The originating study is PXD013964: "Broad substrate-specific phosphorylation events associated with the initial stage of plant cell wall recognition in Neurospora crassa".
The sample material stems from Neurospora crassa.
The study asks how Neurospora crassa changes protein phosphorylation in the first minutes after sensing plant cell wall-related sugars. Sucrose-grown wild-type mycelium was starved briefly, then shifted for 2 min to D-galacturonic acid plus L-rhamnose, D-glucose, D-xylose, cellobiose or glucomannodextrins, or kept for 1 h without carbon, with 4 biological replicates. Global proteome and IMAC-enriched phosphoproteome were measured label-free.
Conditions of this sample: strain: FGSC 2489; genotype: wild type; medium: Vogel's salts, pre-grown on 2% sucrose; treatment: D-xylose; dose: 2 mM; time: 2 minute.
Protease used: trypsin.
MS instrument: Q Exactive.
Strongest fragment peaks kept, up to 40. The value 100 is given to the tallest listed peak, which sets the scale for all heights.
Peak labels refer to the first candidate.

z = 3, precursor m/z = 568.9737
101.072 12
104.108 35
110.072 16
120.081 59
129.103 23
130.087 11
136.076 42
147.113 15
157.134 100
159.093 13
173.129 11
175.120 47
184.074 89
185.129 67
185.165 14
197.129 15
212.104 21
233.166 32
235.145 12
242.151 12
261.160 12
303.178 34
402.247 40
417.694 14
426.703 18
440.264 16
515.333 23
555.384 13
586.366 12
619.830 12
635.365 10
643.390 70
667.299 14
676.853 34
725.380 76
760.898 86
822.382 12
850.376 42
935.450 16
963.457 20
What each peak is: 175.120 (y1) | 303.178 (y3) | 402.247 (y4) | 515.333 (y5) | 586.366 (y6) | 643.390 (y7) | 619.830 (y12²⁺) | 676.853 (y13²⁺) | 725.380 (y14²⁺) | 760.898 (y15²⁺) | 185.129 (b2) | 850.376 (b8) | 963.457 (b9) | 157.134 (a2) | 822.382 (a8) | 212.104 (int(PN)) | 242.151 (int(GAL))
ID: AIAPNMTELVGALVGAR with a sodium ion in place of a proton (+21.982 Da) (unlocalised)
Certainty: 90%
Alternatives: none
Organism: Neurospora crassa | Measured neutral mass: 1703.899 Da